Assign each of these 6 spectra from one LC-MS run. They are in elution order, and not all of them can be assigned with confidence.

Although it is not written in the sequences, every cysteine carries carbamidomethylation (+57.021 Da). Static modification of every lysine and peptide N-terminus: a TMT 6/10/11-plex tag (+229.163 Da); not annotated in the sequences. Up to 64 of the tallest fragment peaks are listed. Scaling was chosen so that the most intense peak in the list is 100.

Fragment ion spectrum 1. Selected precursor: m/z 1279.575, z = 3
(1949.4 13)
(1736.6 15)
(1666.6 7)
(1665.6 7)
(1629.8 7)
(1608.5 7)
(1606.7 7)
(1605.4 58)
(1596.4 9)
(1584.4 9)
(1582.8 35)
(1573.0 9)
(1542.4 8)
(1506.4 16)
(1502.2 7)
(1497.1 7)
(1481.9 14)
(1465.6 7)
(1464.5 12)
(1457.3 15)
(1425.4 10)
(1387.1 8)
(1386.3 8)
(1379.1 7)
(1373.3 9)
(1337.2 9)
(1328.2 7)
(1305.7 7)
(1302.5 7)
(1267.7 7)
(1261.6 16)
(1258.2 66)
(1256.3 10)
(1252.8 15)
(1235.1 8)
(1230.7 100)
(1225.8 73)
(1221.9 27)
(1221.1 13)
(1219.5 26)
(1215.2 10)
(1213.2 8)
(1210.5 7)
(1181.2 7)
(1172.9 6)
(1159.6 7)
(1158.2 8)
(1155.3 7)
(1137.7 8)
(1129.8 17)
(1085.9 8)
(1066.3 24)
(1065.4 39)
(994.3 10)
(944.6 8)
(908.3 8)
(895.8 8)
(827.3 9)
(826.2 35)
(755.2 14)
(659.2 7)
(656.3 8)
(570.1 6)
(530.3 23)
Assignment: GGPEGGAAPAAPCAAGSGPADTEM[Oxidation]EEVFDHGS[Phospho]PGK selected as M+1
Probability correct: 95%
Alternative assignments: n/a
Precursor neutral mass: 3835.703 Da (M+1 peak)
Peak labels:
(1949.4 13) [?]
(1736.6 15) [?]
(1666.6 7) [b18 M+1]
(1665.6 7) [b18]
(1629.8 7) [?]
(1608.5 7) [b17]
(1606.7 7) [?]
(1605.4 58) [y30^2]
(1596.4 9) [?]
(1584.4 9) [?]
(1582.8 35) [?]
(1573.0 9) [?]
(1542.4 8) [?]
(1506.4 16) [?]
(1502.2 7) [?]
(1497.1 7) [?]
(1481.9 14) [?]
(1465.6 7) [b15 M+1]
(1464.5 12) [b15]
(1457.3 15) [y26^2]
(1425.4 10) [?]
(1387.1 8) [?]
(1386.3 8) [y24^2]
(1379.1 7) [?]
(1373.3 9) [?]
(1337.2 9) [y23^2 or y24-H3PO4^2]
(1328.2 7) [?]
(1305.7 7) [?]
(1302.5 7) [?]
(1267.7 7) [?]
(1261.6 16) [?]
(1258.2 66) [?]
(1256.3 10) [?]
(1252.8 15) [?]
(1235.1 8) [?]
(1230.7 100) [?]
(1225.8 73) [?]
(1221.9 27) [y21^2]
(1221.1 13) [?]
(1219.5 26) [?]
(1215.2 10) [?]
(1213.2 8) [?]
(1210.5 7) [?]
(1181.2 7) [?]
(1172.9 6) [y21-H3PO4^2]
(1159.6 7) [?]
(1158.2 8) [y19^2]
(1155.3 7) [?]
(1137.7 8) [?]
(1129.8 17) [?]
(1085.9 8) [y17^2]
(1066.3 24) [b11 M+1]
(1065.4 39) [b11]
(994.3 10) [b10]
(944.6 8) [?]
(908.3 8) [y7-H3PO4]
(895.8 8) [?]
(827.3 9) [b8 M+1]
(826.2 35) [b8]
(755.2 14) [b7]
(659.2 7) [?]
(656.3 8) [y5-H3PO4]
(570.1 6) [b4]
(530.3 23) [y3]

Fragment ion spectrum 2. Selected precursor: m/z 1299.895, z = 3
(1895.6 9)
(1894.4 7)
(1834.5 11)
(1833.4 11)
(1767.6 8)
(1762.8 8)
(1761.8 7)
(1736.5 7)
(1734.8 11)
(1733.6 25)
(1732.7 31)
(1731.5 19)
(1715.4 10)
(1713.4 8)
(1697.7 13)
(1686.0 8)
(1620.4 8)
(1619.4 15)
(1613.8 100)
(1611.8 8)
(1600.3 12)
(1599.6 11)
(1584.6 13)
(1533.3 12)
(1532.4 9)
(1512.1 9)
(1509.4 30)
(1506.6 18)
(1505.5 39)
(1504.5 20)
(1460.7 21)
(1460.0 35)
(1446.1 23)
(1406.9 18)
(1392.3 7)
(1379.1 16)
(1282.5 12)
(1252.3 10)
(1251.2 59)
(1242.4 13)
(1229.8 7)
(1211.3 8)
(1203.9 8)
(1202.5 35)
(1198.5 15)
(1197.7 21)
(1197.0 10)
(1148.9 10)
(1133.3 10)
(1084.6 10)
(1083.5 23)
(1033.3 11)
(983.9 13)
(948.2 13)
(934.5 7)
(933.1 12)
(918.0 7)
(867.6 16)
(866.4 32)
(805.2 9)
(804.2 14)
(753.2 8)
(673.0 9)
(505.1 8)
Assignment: EEEEEEEEEINIYAVT[Phospho]EEESDEEGNQEK selected as M+1
Probability correct: 35%
Alternative assignments: EEEEEEEEEIN[Deamidated]IYAVTEEES[Phospho]DEEGNQEK - 35%; EEEEEEEEEINIYAVTEEES[Phospho]DEEGNQEK selected as M+1 - 10%
Precursor neutral mass: 3896.663 Da (M+1 peak)
Peak labels under the best match:
(1895.6 9) [b13 M+1]
(1894.4 7) [b13]
(1834.5 11) [?]
(1833.4 11) [?]
(1767.6 8) [?]
(1762.8 8) [?]
(1761.8 7) [?]
(1736.5 7) [?]
(1734.8 11) [?]
(1733.6 25) [?]
(1732.7 31) [?]
(1731.5 19) [b12]
(1715.4 10) [?]
(1713.4 8) [b12-H2O]
(1697.7 13) [?]
(1686.0 8) [?]
(1620.4 8) [?]
(1619.4 15) [?]
(1613.8 100) [?]
(1611.8 8) [?]
(1600.3 12) [?]
(1599.6 11) [?]
(1584.6 13) [?]
(1533.3 12) [?]
(1532.4 9) [?]
(1512.1 9) [y23^2]
(1509.4 30) [?]
(1506.6 18) [y11-NH3 M+1]
(1505.5 39) [y11-NH3]
(1504.5 20) [b10]
(1460.7 21) [?]
(1460.0 35) [?]
(1446.1 23) [?]
(1406.9 18) [?]
(1392.3 7) [?]
(1379.1 16) [?]
(1282.5 12) [?]
(1252.3 10) [?]
(1251.2 59) [?]
(1242.4 13) [?]
(1229.8 7) [?]
(1211.3 8) [?]
(1203.9 8) [?]
(1202.5 35) [?]
(1198.5 15) [?]
(1197.7 21) [?]
(1197.0 10) [y18^2]
(1148.9 10) [?]
(1133.3 10) [b7]
(1084.6 10) [?]
(1083.5 23) [y16^2]
(1033.3 11) [b15^2]
(983.9 13) [b14^2]
(948.2 13) [?]
(934.5 7) [?]
(933.1 12) [?]
(918.0 7) [?]
(867.6 16) [?]
(866.4 32) [b12^2]
(805.2 9) [?]
(804.2 14) [y5]
(753.2 8) [?]
(673.0 9) [?]
(505.1 8) [y2]

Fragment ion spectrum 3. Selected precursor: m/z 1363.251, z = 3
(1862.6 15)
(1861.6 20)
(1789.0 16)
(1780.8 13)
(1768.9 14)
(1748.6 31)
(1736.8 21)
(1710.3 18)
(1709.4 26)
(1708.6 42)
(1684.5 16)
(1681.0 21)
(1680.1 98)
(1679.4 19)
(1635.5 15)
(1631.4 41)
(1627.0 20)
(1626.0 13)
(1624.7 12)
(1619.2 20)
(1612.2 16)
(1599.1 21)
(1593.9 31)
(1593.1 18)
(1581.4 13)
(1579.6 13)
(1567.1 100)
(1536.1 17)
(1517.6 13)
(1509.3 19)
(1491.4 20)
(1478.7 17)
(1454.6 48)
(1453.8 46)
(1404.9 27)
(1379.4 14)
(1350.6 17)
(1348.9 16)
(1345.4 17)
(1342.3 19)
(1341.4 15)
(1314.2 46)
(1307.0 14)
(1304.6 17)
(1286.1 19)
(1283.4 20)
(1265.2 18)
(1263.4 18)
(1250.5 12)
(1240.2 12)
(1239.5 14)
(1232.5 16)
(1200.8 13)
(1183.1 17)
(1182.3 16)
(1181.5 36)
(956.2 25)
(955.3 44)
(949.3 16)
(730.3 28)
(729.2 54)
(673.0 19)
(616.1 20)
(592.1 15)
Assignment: VTDALPEPEPAGAM[Oxidation]AAS[Phospho]EEGEEEEDEEDLEAMQSR selected as M+1
Probability correct: 65%
Alternative assignments: VTDALPEPEPAGAM[Oxidation]AASEEGEEEEDEEDLEAMQS[Phospho]R selected as M+1 - 15%; VTDALPEPEPAGAMAAS[Phospho]EEGEEEEDEEDLEAM[Oxidation]QSR selected as M+1 - 10%
Precursor neutral mass: 4086.731 Da (M+1 peak)
Peak labels under the best match:
(1862.6 15) [?]
(1861.6 20) [?]
(1789.0 16) [?]
(1780.8 13) [?]
(1768.9 14) [?]
(1748.6 31) [b30^2]
(1736.8 21) [?]
(1710.3 18) [?]
(1709.4 26) [?]
(1708.6 42) [?]
(1684.5 16) [?]
(1681.0 21) [?]
(1680.1 98) [?]
(1679.4 19) [y30^2]
(1635.5 15) [?]
(1631.4 41) [y29^2]
(1627.0 20) [b28^2]
(1626.0 13) [?]
(1624.7 12) [b14]
(1619.2 20) [?]
(1612.2 16) [?]
(1599.1 21) [?]
(1593.9 31) [?]
(1593.1 18) [?]
(1581.4 13) [?]
(1579.6 13) [?]
(1567.1 100) [y28^2]
(1536.1 17) [?]
(1517.6 13) [?]
(1509.3 19) [?]
(1491.4 20) [?]
(1478.7 17) [?]
(1454.6 48) [?]
(1453.8 46) [y26^2]
(1404.9 27) [y25^2]
(1379.4 14) [?]
(1350.6 17) [?]
(1348.9 16) [?]
(1345.4 17) [?]
(1342.3 19) [?]
(1341.4 15) [y23^2]
(1314.2 46) [?]
(1307.0 14) [?]
(1304.6 17) [?]
(1286.1 19) [?]
(1283.4 20) [?]
(1265.2 18) [?]
(1263.4 18) [?]
(1250.5 12) [a10]
(1240.2 12) [?]
(1239.5 14) [?]
(1232.5 16) [?]
(1200.8 13) [?]
(1183.1 17) [?]
(1182.3 16) [b9 M+1]
(1181.5 36) [b9]
(956.2 25) [b7 M+1]
(955.3 44) [b7]
(949.3 16) [y8]
(730.3 28) [b5 M+1]
(729.2 54) [b5]
(673.0 19) [?]
(616.1 20) [b4]
(592.1 15) [y5]

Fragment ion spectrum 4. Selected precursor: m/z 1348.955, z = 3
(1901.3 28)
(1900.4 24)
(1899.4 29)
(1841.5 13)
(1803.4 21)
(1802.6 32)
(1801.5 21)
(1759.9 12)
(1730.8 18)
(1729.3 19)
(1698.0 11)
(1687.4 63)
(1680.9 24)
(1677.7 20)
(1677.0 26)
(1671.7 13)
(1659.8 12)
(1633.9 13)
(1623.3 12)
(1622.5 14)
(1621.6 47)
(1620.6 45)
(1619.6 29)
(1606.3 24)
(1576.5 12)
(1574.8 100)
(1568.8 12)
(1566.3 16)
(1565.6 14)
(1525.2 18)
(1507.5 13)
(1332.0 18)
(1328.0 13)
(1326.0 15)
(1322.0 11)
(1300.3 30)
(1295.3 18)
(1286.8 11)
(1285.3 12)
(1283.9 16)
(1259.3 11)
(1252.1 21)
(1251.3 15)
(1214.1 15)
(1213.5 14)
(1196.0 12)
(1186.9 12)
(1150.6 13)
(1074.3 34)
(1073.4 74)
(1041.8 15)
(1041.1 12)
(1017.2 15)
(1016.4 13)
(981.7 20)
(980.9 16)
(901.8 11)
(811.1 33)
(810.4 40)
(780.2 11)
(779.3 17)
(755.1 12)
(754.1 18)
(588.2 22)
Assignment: M[Oxidation]LPHAPGVQMQAIPEDAIPEES[Phospho]GDEDEEDPDK selected as M+1
Probability correct: 25%
Alternative assignments: MLPHAPGVQM[Oxidation]QAIPEDAIPEES[Phospho]GDEDEEDPDK selected as M+1 - 15%
Precursor neutral mass: 4043.843 Da (M+1 peak)
Peak labels under the best match:
(1901.3 28) [?]
(1900.4 24) [y14 M+1]
(1899.4 29) [y14]
(1841.5 13) [?]
(1803.4 21) [?]
(1802.6 32) [y13]
(1801.5 21) [y14-H3PO4]
(1759.9 12) [?]
(1730.8 18) [?]
(1729.3 19) [?]
(1698.0 11) [?]
(1687.4 63) [?]
(1680.9 24) [?]
(1677.7 20) [?]
(1677.0 26) [?]
(1671.7 13) [b28^2]
(1659.8 12) [?]
(1633.9 13) [?]
(1623.3 12) [?]
(1622.5 14) [?]
(1621.6 47) [?]
(1620.6 45) [?]
(1619.6 29) [b13]
(1606.3 24) [?]
(1576.5 12) [y26^2 or y27-H3PO4^2]
(1574.8 100) [?]
(1568.8 12) [?]
(1566.3 16) [?]
(1565.6 14) [?]
(1525.2 18) [?]
(1507.5 13) [?]
(1332.0 18) [?]
(1328.0 13) [?]
(1326.0 15) [?]
(1322.0 11) [?]
(1300.3 30) [?]
(1295.3 18) [?]
(1286.8 11) [?]
(1285.3 12) [b22-H3PO4^2]
(1283.9 16) [?]
(1259.3 11) [?]
(1252.1 21) [?]
(1251.3 15) [?]
(1214.1 15) [?]
(1213.5 14) [?]
(1196.0 12) [?]
(1186.9 12) [?]
(1150.6 13) [?]
(1074.3 34) [?]
(1073.4 74) [b18^2]
(1041.8 15) [?]
(1041.1 12) [?]
(1017.2 15) [?]
(1016.4 13) [b17^2]
(981.7 20) [?]
(980.9 16) [b16^2]
(901.8 11) [?]
(811.1 33) [?]
(810.4 40) [b13^2]
(780.2 11) [?]
(779.3 17) [?]
(755.1 12) [?]
(754.1 18) [?]
(588.2 22) [y3]

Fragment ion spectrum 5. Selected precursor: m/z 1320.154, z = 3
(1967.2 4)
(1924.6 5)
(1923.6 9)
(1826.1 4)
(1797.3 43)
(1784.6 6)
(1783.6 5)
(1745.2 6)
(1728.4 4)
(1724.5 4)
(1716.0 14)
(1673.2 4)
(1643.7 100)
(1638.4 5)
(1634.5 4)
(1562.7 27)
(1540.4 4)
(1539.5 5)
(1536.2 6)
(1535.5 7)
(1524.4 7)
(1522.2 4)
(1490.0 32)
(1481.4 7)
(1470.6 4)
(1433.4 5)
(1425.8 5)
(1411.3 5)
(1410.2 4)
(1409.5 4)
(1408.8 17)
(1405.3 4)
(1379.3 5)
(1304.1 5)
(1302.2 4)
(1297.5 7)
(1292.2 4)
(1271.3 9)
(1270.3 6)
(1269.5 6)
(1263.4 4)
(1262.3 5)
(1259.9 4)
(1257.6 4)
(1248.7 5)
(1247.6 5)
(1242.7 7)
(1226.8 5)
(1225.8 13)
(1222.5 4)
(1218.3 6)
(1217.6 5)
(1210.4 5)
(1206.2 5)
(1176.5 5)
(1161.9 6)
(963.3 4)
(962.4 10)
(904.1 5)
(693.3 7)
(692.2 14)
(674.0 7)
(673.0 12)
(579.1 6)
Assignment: VYSLPDGTFS[Phospho]S[Phospho]EEDEEDEEEEEEEEEEEET selected as M+1
Probability correct: 15%
Alternative assignments: VYSLPDGT[Phospho]FSS[Phospho]EEDEEDEEEEEEEEEEEET selected as M+1 - 15%; VYSLPDGT[Phospho]FS[Phospho]SEEDEEDEEEEEEEEEEEET selected as M+1 - 15%
Precursor neutral mass: 3957.440 Da (M+1 peak)
Peak labels under the best match:
(1967.2 4) [?]
(1924.6 5) [?]
(1923.6 9) [?]
(1826.1 4) [?]
(1797.3 43) [?]
(1784.6 6) [?]
(1783.6 5) [?]
(1745.2 6) [?]
(1728.4 4) [?]
(1724.5 4) [?]
(1716.0 14) [?]
(1673.2 4) [?]
(1643.7 100) [?]
(1638.4 5) [?]
(1634.5 4) [?]
(1562.7 27) [?]
(1540.4 4) [y12 M+1]
(1539.5 5) [y12]
(1536.2 6) [?]
(1535.5 7) [?]
(1524.4 7) [?]
(1522.2 4) [?]
(1490.0 32) [y23-H2O^2]
(1481.4 7) [?]
(1470.6 4) [?]
(1433.4 5) [?]
(1425.8 5) [?]
(1411.3 5) [?]
(1410.2 4) [?]
(1409.5 4) [?]
(1408.8 17) [?]
(1405.3 4) [?]
(1379.3 5) [?]
(1304.1 5) [?]
(1302.2 4) [?]
(1297.5 7) [?]
(1292.2 4) [?]
(1271.3 9) [?]
(1270.3 6) [?]
(1269.5 6) [?]
(1263.4 4) [?]
(1262.3 5) [?]
(1259.9 4) [?]
(1257.6 4) [?]
(1248.7 5) [?]
(1247.6 5) [?]
(1242.7 7) [?]
(1226.8 5) [?]
(1225.8 13) [b19-H3PO4^2]
(1222.5 4) [?]
(1218.3 6) [?]
(1217.6 5) [?]
(1210.4 5) [?]
(1206.2 5) [?]
(1176.5 5) [?]
(1161.9 6) [?]
(963.3 4) [?]
(962.4 10) [?]
(904.1 5) [?]
(693.3 7) [b4 M+1]
(692.2 14) [b4]
(674.0 7) [?]
(673.0 12) [?]
(579.1 6) [?]

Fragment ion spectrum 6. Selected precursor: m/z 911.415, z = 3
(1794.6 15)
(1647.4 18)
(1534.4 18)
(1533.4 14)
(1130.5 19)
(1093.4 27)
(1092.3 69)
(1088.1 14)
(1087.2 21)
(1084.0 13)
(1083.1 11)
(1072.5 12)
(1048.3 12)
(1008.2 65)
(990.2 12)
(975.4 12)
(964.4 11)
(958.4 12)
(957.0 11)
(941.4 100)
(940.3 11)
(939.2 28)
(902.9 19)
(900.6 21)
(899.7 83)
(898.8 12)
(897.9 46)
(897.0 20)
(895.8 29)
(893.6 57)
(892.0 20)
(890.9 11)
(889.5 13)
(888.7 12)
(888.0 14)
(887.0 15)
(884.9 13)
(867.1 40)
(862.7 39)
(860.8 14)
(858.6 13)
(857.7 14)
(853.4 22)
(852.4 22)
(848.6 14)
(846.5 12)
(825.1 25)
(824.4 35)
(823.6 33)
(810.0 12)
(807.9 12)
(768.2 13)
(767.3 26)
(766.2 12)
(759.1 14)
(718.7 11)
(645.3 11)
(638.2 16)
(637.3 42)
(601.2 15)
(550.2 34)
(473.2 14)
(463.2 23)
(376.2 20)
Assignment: GLFS[Phospho]DEEDSEDLFSSQSSSK
Probability correct: 98%
Alternative assignments: n/a
Precursor neutral mass: 2731.223 Da
Peak labels:
(1794.6 15) [?]
(1647.4 18) [?]
(1534.4 18) [?]
(1533.4 14) [b11]
(1130.5 19) [?]
(1093.4 27) [?]
(1092.3 69) [b17^2]
(1088.1 14) [?]
(1087.2 21) [?]
(1084.0 13) [?]
(1083.1 11) [b17-H2O^2]
(1072.5 12) [?]
(1048.3 12) [b16^2]
(1008.2 65) [?]
(990.2 12) [?]
(975.4 12) [b15-H2O^2]
(964.4 11) [?]
(958.4 12) [b6]
(957.0 11) [?]
(941.4 100) [b14^2]
(940.3 11) [?]
(939.2 28) [?]
(902.9 19) [?]
(900.6 21) [?]
(899.7 83) [?]
(898.8 12) [?]
(897.9 46) [b13^2]
(897.0 20) [?]
(895.8 29) [?]
(893.6 57) [?]
(892.0 20) [b14-H3PO4^2]
(890.9 11) [?]
(889.5 13) [?]
(888.7 12) [?]
(888.0 14) [?]
(887.0 15) [?]
(884.9 13) [?]
(867.1 40) [?]
(862.7 39) [?]
(860.8 14) [?]
(858.6 13) [?]
(857.7 14) [?]
(853.4 22) [?]
(852.4 22) [y6]
(848.6 14) [b13-H3PO4^2]
(846.5 12) [?]
(825.1 25) [?]
(824.4 35) [?]
(823.6 33) [y13^2 or b12^2]
(810.0 12) [?]
(807.9 12) [?]
(768.2 13) [?]
(767.3 26) [b11^2]
(766.2 12) [y12^2]
(759.1 14) [?]
(718.7 11) [b11-H3PO4^2]
(645.3 11) [b9^2]
(638.2 16) [y4 M+1]
(637.3 42) [y4]
(601.2 15) [?]
(550.2 34) [y3]
(473.2 14) [?]
(463.2 23) [y2]
(376.2 20) [y1]

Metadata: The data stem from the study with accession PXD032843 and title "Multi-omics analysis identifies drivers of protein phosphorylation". Taxon: Mus musculus. Conditions of this sample: strain: Collaborative Cross strains (mixed in multiplex); material: liver; treatment: fasted 6 hours; extract: Fe-NTA phosphopeptide enrichment; multiplexed samples: male and female mice of 58 Collaborative Cross strains plus pooled reference. The digestion used trypsin. For these spectra the fragmentation method was CID. Expect fragment mass errors of up to 0.5 m/z.